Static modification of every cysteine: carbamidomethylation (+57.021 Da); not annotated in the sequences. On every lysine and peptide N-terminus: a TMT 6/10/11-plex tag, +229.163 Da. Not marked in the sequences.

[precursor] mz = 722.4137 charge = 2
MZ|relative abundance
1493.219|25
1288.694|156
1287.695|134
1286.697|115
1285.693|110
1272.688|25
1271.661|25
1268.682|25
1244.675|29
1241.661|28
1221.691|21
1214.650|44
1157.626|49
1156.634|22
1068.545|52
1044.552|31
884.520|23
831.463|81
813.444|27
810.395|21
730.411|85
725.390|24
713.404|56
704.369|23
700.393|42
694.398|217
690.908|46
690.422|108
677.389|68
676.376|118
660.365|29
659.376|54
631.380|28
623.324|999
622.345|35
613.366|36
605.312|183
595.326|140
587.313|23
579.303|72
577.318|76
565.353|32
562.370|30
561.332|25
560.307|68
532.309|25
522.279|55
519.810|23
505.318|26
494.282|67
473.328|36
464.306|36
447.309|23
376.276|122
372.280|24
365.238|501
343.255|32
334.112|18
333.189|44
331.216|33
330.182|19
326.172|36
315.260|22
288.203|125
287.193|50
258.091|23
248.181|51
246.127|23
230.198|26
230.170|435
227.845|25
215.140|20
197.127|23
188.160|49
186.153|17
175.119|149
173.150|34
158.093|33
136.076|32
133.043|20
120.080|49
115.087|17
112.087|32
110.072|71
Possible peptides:
#1 GLCVATPVQ(deam)LR, probability 98%
Modifications: deamidation on Q9
Formula: C60[13C]4H111N16[15N]O18S
Error: +0.7 ppm
Explained intensity: 24%
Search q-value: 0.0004
Matched peaks: Imm-R-NH3 112.087, Imm-C(cam) 133.043, y1-NH3 158.093, y1 175.119, intact tag 230.170, b1 287.193, y2 288.203, a2 372.280, a3 532.309, b3 560.307, y5 613.366, a4 631.380, b4 659.376, prec-H2O++ 713.404, b5 730.411, b6-H2O 813.444, b6 831.463, y8 884.520, y9 1044.552, b9 1156.634, y10 1157.626

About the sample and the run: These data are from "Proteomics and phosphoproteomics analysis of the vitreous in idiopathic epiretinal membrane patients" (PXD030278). The sample material stems from Homo sapiens. Experimental condition: material: vitreous humor. The protease here was trypsin. The spectra come from Orbitrap Exploris 480, and fragmentation was by HCD.